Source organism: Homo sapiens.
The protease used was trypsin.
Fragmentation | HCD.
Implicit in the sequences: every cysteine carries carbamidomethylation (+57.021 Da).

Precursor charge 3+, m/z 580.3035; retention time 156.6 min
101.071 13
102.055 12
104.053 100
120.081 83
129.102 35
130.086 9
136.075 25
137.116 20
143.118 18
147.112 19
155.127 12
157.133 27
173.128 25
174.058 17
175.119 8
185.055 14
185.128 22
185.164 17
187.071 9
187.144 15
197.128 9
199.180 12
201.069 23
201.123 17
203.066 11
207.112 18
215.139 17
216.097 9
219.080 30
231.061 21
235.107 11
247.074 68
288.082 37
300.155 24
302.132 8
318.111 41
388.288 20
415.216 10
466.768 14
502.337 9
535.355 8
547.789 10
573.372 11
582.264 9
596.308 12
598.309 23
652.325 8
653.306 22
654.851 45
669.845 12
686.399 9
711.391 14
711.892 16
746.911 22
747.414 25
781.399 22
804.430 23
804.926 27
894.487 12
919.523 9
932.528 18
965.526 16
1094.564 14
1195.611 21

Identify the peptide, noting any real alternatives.
- MDAILTEAIKACFQK (prob. 99%)

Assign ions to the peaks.
  101.071 immonium Q
  102.055 immonium E
  104.053 immonium M
  120.081 immonium F
  129.102 y1-H2O
  130.086 y1-NH3
  147.112 y1
  157.133 int. AI-CO
  185.128 int. AI
  187.071 int. DA
  187.144 int. LT-CO
  197.128 int. LT-H2O
  215.139 int. LT
  219.080 a2
  247.074 b2
  300.155 int. DAI
  302.132 int. TEA
  318.111 b3
  415.216 int. LTEA
  547.789 y9++
  582.264 y4
  598.309 y10++
  653.306 y5
  654.851 y11++
  711.391 y12++
  711.892 y12++ M+1
  746.911 y13++
  747.414 y13++ M+1
  781.399 y6
  804.430 y14++
  804.926 y14++ M+1
  894.487 y7
  965.526 y8
  1094.564 y9
  1195.611 y10

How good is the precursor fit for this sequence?
Calculation gives m/z 580.3004, hence an error of +5.3 ppm.

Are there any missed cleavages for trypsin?
1, C-terminal to K10.